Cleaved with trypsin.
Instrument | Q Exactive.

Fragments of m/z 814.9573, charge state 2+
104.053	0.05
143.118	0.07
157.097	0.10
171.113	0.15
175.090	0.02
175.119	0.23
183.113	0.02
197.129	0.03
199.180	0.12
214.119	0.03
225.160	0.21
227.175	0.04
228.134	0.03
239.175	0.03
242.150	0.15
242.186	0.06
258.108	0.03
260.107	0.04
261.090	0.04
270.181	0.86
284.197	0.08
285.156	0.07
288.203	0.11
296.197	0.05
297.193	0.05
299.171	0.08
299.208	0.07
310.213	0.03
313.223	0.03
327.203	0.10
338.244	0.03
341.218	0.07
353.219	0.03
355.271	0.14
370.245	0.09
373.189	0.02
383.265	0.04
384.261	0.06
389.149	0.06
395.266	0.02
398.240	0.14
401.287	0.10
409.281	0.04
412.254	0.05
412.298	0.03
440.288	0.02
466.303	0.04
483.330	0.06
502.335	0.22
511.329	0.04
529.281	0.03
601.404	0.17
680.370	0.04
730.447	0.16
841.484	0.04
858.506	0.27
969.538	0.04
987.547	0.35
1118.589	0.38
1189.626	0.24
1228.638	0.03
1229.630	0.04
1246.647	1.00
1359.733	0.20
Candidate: VGIIGAMEQEVTLLR
Reliability: near certain
Formula: C71H125N19O22S; Precursor error: +2.0 ppm; Explained intensity: 81%; Observed mass: 1627.900 Da
Assigned peaks: 104.05: immonium M, 143.12: int(GI-CO), 157.10: b2, 171.11: int(GI), 175.12: y1, 199.18: int(II-CO), 227.18: int(II), 242.15: int(IGA), 242.19: a3, 258.11: int(EQ), 260.11: int(GAM), 261.09: int(ME), 270.18: b3, 284.20: int(GII), 288.20: y2, 341.22: int(GIIG), 355.27: a4, 373.19: int(IGAM), 383.27: b4, 384.26: y3-NH3, 389.15: int(MEQ), 401.29: y3, 440.29: b5, 483.33: a6, 502.34: y4, 511.33: b6, 601.40: y5, 680.37: y12++, 730.45: y6, 841.48: y7-NH3, 858.51: y7, 969.54: y8-H2O, 987.55: y8, 1118.59: y9, 1189.63: y10, 1229.63: y11-NH3, 1246.65: y11, 1359.73: y12